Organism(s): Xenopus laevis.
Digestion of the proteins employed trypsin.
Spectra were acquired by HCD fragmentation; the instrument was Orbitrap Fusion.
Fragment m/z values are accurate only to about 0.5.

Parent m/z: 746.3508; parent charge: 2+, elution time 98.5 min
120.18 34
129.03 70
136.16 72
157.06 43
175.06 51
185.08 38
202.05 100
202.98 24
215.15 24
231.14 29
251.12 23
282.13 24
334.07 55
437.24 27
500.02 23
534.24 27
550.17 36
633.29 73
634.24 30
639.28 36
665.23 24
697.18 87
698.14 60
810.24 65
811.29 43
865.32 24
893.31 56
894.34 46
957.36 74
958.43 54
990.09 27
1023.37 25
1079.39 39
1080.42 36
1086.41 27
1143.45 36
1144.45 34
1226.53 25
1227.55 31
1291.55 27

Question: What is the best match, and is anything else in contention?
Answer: SNFGEFIFLM(+15.99)DR
Certainty: very high, 99%

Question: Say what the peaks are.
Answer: 175.06 [y1+] | 437.24 [y3+] | 550.17 [y4+] | 697.18 [y5+] | 810.24 [y6+] | 957.36 [y7+] | 1086.41 [y8+] | 1143.45 [y9+] | 202.05 [b2+] | 157.06 [y1-H2O+] | 665.23 [b6-NH3+] | 120.18 [imm. F] | 811.29 [y6+ isotope] | 958.43 [y7+ isotope]

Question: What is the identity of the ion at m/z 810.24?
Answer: m/z 810.24, ion y6+, the last 6 residues (IFLMDR), charge 1+.

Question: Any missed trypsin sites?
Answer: No missed sites.

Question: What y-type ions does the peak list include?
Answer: y1, y3, y4, y5, y6, y7, y8 and y9.